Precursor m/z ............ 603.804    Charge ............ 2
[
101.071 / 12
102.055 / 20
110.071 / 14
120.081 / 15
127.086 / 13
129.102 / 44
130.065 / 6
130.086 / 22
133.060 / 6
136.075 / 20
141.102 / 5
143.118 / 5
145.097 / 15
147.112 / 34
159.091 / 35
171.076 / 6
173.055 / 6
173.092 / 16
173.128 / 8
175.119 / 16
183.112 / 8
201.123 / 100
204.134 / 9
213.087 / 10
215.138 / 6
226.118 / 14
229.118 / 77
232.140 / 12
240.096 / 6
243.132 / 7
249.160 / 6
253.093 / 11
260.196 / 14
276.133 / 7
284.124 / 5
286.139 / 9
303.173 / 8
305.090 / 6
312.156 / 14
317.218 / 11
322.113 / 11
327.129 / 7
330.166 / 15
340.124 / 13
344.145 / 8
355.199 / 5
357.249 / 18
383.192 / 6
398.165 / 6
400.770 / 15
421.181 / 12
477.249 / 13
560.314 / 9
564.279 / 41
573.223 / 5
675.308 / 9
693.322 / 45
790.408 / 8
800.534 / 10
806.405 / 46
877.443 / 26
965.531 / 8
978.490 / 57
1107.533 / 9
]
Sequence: VETALESC(+57.02)GLK (99%)
Modifications: carbamidomethylation on C8 | Formula: C50H87N13O19S | Explained intensity: 62% | Source protein: 1-phosphatidylinositol 4,5-bisphosphate phosphodiesterase beta-3 (PLCB3, Q01970) | Position in protein: 186-196 | Order not shown by the fragments: none
Annotated peaks:
  102.055 imm E
  129.102 y1-H2O
  130.086 y1-NH3
  145.097 int TA-CO
  147.112 y1
  173.092 int TA
  201.123 a2
  215.138 int LE-CO
  229.118 b2
  243.132 int LE
  260.196 y2
  305.090 int SC(+57.02)G
  312.156 b3-H2O
  317.218 y3
  330.166 b3
  383.192 b4-H2O
  477.249 y4
  564.279 y5
  675.308 y6-H2O
  693.322 y6
  806.405 y7
  877.443 y8
  978.490 y9
  1107.533 y10

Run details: The sample was taken from Homo sapiens. Conditions of this sample: run type: fraction series; strain: MHCC97H; material: cells; health: hepatocellular carcinoma; method: Q Exactive, data-dependent LC-MS/MS. Fragmentation mode: HCD.